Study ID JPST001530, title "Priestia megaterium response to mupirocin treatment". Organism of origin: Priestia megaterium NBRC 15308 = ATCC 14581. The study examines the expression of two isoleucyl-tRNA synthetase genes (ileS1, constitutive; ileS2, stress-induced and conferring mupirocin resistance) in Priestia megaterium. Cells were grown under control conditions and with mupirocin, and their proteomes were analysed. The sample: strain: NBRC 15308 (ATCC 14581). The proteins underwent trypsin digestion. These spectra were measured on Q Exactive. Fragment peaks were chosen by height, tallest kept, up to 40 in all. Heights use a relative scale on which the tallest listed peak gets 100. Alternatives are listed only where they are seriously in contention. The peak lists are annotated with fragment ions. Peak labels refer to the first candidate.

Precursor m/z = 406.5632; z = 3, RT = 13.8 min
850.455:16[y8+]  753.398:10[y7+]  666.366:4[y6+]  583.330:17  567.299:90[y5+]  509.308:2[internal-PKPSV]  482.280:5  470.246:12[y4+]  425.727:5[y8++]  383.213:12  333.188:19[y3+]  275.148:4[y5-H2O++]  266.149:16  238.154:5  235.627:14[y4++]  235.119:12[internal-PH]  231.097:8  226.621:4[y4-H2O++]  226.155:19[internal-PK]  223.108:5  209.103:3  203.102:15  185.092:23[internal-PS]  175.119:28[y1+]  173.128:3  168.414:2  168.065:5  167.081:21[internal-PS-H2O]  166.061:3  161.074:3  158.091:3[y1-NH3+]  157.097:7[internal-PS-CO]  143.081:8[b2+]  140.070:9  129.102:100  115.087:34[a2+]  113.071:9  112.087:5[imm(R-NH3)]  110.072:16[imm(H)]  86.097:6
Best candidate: AAPKPSVPHSAR
Reliability: near certain
Monoisotopic mass: 1216.6677 Da; Mass error: +0.1 ppm; Bond coverage: 8 of 11; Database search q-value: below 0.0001; Organism: Priestia megaterium; Measured neutral mass: 1216.668 Da; Residues the ladder does not order: P3-K4, S10-A11